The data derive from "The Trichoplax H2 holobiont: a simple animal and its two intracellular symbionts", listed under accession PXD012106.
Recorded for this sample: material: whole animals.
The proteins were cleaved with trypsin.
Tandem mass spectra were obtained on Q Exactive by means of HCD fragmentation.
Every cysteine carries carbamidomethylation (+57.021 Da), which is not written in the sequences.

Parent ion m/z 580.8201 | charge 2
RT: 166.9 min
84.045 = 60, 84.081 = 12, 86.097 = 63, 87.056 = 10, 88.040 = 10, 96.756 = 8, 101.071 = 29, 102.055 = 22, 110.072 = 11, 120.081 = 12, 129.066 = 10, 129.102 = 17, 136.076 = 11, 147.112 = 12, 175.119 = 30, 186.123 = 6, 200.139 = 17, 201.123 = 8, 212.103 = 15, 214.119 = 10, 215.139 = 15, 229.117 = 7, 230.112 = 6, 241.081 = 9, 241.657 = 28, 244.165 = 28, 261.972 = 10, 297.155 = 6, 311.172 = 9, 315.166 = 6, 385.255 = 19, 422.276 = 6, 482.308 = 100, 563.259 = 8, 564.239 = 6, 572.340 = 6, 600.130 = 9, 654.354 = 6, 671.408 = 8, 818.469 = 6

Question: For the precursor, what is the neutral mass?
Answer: The neutral mass is 1159.626 Da, from (m/z − 1.00728) × 2.

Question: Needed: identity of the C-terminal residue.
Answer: It is lysine (K).

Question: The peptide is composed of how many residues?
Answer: Length: 11 residues.

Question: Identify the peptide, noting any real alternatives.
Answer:
1. GGVEFVQSIPK (0.99)

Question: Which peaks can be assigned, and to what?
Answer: 147.11 y1; 244.17 y2; 572.34 y5; 671.41 y6; 818.47 y7; 214.12 b3; 129.10 y1-H2O; 87.06 a2; 186.12 a3; 297.16 internal-VQS-H2O; 315.17 internal-VQS; 84.05 Imm-E-H2O; 84.08 Imm-K-NH3; 86.10 Imm-L/I; 101.07 Imm-Q; 102.06 Imm-E; 120.08 Imm-F

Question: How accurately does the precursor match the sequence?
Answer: Theoretical m/z = 580.8191, thus error = +1.7 ppm.